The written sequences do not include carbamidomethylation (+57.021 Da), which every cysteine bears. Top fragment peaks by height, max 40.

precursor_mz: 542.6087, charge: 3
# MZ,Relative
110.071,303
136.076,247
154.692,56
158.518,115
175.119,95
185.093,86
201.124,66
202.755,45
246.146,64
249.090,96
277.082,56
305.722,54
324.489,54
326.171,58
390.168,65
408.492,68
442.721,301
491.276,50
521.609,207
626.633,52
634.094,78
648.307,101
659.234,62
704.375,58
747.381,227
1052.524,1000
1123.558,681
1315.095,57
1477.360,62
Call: M[Oxidation]ELIAPAHVDNPFR, confident
PTMs: oxidation on M1; Molecular formula: C72H112N20O21S; Precursor mass error: +0.7 ppm; Bond coverage: 8 of 13; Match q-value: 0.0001; Species: Escherichia coli; Measured neutral mass: 1624.804 Da; Residues whose order the peaks leave open: M1-E2, P6-A7, D10-F13
Annotation: 110.071 immonium H; 175.119 y1; 249.090 a2; 277.082 b2; 326.171 b3-CH4SO; 390.168 b3; 442.721 y7++; 648.307 y5; 747.381 y6; 1052.524 y9; 1123.558 y10

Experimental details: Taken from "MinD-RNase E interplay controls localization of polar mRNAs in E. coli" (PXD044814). The material is from Escherichia coli. The sample: strain: chi1488 (minicell-producing); material: minicells (cell poles); extract: anti-GFP pull-down of MS2-GFP-bound RNA, on-bead tryptic digest. Enzymatic digestion was performed using trypsin. Spectrometer: Q Exactive Plus. Peaks come from MaxQuant's processed lists, in which most multiply charged fragments are given as 1+.